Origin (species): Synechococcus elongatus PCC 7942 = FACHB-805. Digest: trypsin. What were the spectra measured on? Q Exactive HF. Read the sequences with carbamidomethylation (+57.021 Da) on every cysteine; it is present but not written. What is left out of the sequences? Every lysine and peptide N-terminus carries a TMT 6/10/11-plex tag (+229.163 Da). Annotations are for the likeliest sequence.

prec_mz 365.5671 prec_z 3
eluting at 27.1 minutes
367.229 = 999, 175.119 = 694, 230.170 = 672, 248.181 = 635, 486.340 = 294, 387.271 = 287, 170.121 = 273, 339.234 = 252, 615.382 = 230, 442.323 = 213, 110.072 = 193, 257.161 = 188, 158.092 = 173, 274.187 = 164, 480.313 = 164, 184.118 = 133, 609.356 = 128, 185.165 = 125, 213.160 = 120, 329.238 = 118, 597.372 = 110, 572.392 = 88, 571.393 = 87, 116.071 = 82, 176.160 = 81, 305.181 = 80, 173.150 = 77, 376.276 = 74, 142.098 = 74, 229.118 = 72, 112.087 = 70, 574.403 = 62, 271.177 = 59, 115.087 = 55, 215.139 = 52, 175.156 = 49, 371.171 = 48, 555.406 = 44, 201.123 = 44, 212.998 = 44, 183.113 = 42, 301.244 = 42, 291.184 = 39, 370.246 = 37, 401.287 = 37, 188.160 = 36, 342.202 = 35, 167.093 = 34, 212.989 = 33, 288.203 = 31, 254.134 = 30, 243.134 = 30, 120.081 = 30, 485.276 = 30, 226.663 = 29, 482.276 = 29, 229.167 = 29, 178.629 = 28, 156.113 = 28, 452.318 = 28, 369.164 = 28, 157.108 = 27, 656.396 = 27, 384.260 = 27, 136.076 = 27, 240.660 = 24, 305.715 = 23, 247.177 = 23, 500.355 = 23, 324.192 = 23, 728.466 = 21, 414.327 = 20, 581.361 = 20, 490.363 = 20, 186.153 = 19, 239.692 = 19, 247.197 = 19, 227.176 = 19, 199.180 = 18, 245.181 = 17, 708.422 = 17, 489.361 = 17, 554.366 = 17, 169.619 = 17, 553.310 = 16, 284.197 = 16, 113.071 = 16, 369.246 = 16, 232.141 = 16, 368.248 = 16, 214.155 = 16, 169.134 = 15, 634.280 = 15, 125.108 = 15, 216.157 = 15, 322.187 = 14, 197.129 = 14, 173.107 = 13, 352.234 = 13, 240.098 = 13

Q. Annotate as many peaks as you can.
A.
| m/z | ion |
|---|---|
| 175.119 | y1 +R |
| 274.187 | y2 +V |
| 387.271 | y3 +I |
| 486.340 | y4 +V |
| 615.382 | y5 +E |
| 728.466 | y6 +I |
| 367.229 | b1 +H |
| 184.118 | b1++ |
| 480.313 | b2 +I |
| 240.660 | b2++ |
| 609.356 | b3 +E |
| 305.181 | b3++ |
| 708.422 | b4 +V |
| 157.108 | y1-H2O |
| 158.092 | y1-NH3 |
| 257.161 | y2-NH3 |
| 370.246 | y3-NH3 |
| 597.372 | y5-H2O |
| 339.234 | a1 |
| 452.318 | a2 |
| 581.361 | a3 |
| 185.165 | int VI-CO |
| 201.123 | int EV-CO |
| 213.160 | int VI |
| 215.139 | int IE-CO |
| 229.118 | int EV |
| 243.134 | int IE |
| 324.192 | int IEV-H2O |
| 342.202 | int IEV |
| 110.072 | H immonium |
| 112.087 | R-NH3 immonium |
| 230.170 | cleaved tag |

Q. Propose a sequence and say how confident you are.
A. HIEVIVR (almost certain)

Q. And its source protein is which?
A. DNA-directed RNA polymerase subunit beta' (rpoC2, Q31N15), residues 1125 to 1131 (shared; other genes: 1).

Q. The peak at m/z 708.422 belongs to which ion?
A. The ion at m/z 708.422 is b4, corresponding to the first 4 residues (HIEV), charge 1+.

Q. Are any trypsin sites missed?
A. None were missed.